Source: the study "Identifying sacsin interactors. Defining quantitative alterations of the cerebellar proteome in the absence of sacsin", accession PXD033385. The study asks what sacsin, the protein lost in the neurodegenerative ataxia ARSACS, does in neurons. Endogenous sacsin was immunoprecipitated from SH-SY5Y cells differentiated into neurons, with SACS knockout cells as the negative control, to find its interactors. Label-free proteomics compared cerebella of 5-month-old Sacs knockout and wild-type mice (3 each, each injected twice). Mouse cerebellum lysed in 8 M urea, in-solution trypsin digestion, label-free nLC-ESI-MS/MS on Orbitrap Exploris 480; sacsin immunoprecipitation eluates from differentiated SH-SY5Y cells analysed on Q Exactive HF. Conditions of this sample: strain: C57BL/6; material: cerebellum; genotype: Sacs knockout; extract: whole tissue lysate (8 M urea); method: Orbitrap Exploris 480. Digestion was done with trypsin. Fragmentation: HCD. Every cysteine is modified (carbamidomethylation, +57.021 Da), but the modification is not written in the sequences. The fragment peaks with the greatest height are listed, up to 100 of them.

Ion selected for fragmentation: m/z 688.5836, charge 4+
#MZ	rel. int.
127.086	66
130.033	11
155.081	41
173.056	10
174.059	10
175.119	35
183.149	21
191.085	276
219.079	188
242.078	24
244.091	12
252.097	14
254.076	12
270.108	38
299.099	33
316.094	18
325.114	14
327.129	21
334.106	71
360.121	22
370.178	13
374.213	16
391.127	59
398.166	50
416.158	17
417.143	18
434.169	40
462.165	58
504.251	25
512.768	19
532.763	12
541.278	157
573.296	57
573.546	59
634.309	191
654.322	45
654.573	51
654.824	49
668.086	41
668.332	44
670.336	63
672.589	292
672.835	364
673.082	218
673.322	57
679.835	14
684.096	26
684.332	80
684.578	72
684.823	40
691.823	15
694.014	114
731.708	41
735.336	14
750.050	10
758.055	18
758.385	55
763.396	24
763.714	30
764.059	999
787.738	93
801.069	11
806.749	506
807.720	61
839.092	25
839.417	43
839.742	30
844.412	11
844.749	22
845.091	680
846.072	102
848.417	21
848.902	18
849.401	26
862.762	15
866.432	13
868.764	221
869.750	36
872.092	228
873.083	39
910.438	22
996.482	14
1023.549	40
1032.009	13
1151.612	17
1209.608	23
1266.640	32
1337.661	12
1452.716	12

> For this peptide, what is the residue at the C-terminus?
R, arginine.

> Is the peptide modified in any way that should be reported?
Yes, oxidation on M1.

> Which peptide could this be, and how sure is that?
M(ox)ADGAPLAGVRGGLSDGEGPPGGRGEAQR
Estimated probability: 99%

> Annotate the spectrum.
175.119 y1, 374.213 y3, 512.768 y10^2+, 541.278 y11^2+, 634.309 y13^2+, 691.823 y14^2+, 735.336 y15^2+, 848.902 y18^2+, 670.336 y21^3+, 694.014 y22^3+, 731.708 y23^3+, 764.059 y24^3+, 787.738 y25^3+, 1209.608 y26^2+, 806.749 y26^3+, 845.091 y27^3+, 868.764 y28^3+, 219.079 b2, 334.106 b3, 391.127 b4, 462.165 b5, 504.251 y10-17^2+, 532.763 y11-17^2+, 996.482 y21-17^2+, 1032.009 y22-17^2+, 155.081 b2-64, 270.108 b3-64, 316.094 b3-18, 327.129 b4-64, 398.166 b5-64, 191.085 a2, 434.169 a5, 672.589 precursor-64^4+, 684.332 precursor-17^4+, 173.056 DG internal, 244.091 ADG internal, 672.835 precursor-64^4+ 13C, 673.082 precursor-64^4+ 13C2, 684.578 precursor-17^4+ 13C, 684.823 precursor-17^4+ 13C2, 849.401 y18^2+ 13C

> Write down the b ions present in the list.
b2, b3, b4 and b5.

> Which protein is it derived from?
Synaptic vesicle glycoprotein 2A (SV2A, Q7L0J3, Homo sapiens), residues 113 to 141 (other genes whose proteins hold it: 1).

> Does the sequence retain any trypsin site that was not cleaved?
2 skipped, after R11 and R24.

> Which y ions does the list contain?
y1, y3, y10, y11, y13, y14, y15, y18, y21, y22, y23, y24, y25, y26, y27 and y28.